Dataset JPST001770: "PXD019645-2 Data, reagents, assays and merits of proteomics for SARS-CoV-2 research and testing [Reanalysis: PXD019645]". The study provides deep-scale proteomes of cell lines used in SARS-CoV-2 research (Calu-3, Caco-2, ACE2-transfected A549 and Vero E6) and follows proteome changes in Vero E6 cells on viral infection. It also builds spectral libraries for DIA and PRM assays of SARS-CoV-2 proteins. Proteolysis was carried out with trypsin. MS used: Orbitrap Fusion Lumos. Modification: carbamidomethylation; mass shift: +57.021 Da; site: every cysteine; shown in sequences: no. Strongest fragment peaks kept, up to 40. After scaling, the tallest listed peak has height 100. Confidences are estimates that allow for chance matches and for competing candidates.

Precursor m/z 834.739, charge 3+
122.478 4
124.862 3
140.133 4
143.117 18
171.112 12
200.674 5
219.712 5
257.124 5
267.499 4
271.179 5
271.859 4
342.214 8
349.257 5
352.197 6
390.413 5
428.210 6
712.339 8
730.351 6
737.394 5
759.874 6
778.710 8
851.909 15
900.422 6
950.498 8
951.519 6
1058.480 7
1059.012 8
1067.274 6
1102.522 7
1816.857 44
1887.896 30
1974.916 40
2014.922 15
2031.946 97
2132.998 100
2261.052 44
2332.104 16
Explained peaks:
143.117 → a2
171.112 → b2
257.124 → int(GAAG)
352.197 → b5-H2O
851.909 → y17 2+
900.422 → y18-NH3 2+
950.498 → y10
1058.480 → b24-H2O 2+
1102.522 → y23 2+
1816.857 → y18
1887.896 → y19
1974.916 → y20
2014.922 → y21-NH3
2031.946 → y21
2132.998 → y22
2261.052 → y24
2332.104 → y25
Proposed peptide: GLAGATGSANGGAHNCRPEVGAAGPPR (highly likely)
Modified residues: only the fixed ones | Chemical formula: C101H164N38O35S | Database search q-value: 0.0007 | Measured neutral mass: 2501.195 Da